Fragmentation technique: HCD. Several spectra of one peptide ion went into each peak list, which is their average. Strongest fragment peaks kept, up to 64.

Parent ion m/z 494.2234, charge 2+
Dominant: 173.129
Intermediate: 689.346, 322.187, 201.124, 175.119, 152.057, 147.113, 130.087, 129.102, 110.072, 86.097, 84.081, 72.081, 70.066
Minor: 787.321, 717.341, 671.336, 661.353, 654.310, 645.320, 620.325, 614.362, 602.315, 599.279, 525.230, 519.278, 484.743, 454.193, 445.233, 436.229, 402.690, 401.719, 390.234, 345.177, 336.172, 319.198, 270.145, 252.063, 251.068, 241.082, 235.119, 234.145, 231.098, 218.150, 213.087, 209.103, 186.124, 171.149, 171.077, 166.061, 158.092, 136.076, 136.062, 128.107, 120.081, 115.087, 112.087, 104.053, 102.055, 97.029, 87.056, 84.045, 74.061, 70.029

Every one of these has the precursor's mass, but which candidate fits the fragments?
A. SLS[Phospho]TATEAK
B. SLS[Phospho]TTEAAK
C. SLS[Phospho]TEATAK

Answer: C (SLS[Phospho]TEATAK). Matched b and y ions stand at 6 for A, 6 for B and 8 for C.

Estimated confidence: confident
What each peak is: [(74.061, "imm T"), (84.045, "imm E-H2O"), (84.081, "imm K-NH3"), (86.097, "imm L/I"), (102.055, "imm E"), (129.102, "y1-H2O"), (130.087, "y1-NH3"), (147.113, "y1"), (173.129, "a2"), (201.124, "b2"), (213.087, "internal TE-H2O"), (218.150, "y2"), (231.098, "internal TE"), (270.145, "b3-H3PO4"), (319.198, "y3"), (345.177, "y7-H3PO4++"), (390.234, "y4"), (401.719, "y8-H3PO4++"), (445.233, "precursor-H3PO4++"), (519.278, "y5"), (602.315, "y6-H2O"), (620.325, "y6"), (689.346, "y7-H3PO4"), (787.321, "y7")]